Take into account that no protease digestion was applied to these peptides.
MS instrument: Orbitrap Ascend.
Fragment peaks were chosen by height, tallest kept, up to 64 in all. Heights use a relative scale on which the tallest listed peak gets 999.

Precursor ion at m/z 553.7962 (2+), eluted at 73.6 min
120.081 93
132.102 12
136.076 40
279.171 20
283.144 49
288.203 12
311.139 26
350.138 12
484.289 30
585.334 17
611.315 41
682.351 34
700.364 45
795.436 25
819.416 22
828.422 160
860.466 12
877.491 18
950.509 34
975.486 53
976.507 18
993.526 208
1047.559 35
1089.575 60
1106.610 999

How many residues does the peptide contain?
9 residues in total.

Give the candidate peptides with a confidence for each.
- REVVTDQFL, very high

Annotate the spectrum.
- y1+, 132.102
- y2+, 279.171
- b4+, 484.289
- b5+, 585.334
- b6+, 700.364
- b7+, 828.422
- b8+, 975.486
- b6-H2O+, 682.351
- imm(F), 120.081

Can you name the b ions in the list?
b4, b5, b6, b7 and b8.

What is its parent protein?
Complement C2 (C2, P06681), residues 656 to 664.